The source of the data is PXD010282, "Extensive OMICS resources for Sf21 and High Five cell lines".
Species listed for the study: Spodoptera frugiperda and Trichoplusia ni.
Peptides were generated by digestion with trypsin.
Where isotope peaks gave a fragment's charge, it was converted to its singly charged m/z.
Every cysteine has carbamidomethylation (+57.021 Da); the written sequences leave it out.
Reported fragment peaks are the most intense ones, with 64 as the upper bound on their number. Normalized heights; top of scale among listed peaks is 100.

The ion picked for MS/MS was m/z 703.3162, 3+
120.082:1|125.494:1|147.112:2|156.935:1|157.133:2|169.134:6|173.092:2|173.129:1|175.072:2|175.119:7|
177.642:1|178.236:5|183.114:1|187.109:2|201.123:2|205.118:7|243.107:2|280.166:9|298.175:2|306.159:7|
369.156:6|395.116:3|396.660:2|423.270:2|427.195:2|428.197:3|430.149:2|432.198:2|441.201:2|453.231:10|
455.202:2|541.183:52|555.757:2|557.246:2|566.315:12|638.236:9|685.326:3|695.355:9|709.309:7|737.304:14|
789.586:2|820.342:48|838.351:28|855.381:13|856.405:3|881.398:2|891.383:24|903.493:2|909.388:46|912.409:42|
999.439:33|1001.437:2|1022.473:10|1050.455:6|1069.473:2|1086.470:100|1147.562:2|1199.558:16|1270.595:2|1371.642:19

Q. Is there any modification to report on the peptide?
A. Negative.

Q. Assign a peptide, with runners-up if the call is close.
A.
  HCDQPVTAISSGCELFMR (0.99)

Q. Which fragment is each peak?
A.
Imm-F: 120.082
internal-TA: 173.092
internal-VT-CO: 173.129
internal-SS: 175.072
y1: 175.119
internal-VT-H2O: 183.114
internal-VT: 201.123
internal-PVT-H2O: 280.166
internal-PVT: 298.175
y2: 306.159
b6^2+: 369.156
b3-H2O: 395.116
y6^2+: 428.197
y3: 453.231
b8^2+: 455.202
b4: 541.183
y4: 566.315
b5: 638.236
y5: 695.355
a6: 709.309
b6: 737.304
b7-H2O: 820.342
b7: 838.351
y6: 855.381
a8: 881.398
b8-H2O: 891.383
b8: 909.388
y7: 912.409
y8: 999.439
b9: 1022.473
y9: 1086.470
y10: 1199.558
y11: 1270.595
y12: 1371.642

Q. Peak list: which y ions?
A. y1, y2, y3, y4, y5, y6, y7, y8, y9, y10, y11 and y12.